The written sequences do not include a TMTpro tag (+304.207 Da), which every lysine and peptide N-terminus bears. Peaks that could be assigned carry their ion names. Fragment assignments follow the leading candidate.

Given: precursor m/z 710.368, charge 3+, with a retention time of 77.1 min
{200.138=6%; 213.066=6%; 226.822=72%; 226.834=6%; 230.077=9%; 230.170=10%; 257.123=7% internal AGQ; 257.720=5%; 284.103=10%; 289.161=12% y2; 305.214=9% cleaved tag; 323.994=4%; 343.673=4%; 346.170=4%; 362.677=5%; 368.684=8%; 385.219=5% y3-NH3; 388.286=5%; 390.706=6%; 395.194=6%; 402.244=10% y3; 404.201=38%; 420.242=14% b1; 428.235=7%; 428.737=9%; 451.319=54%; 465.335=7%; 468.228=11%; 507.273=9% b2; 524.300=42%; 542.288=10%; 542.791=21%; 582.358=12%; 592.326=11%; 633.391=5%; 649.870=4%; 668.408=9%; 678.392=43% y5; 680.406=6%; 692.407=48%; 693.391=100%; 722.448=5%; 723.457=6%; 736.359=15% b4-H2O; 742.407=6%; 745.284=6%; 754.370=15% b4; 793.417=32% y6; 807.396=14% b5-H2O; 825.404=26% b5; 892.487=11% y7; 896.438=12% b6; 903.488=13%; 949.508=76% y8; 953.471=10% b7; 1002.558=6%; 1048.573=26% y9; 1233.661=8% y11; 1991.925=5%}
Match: DSW(+3.99)GAAGQVGVDYLINR, 90%
PTMs: oxidation to kynurenine on W3; Chemical formula: C87[13C]7H146N24[15N]2O30; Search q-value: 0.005

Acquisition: Proteins were subjected to digestion with trypsin. The measurements were made on Orbitrap Fusion Lumos.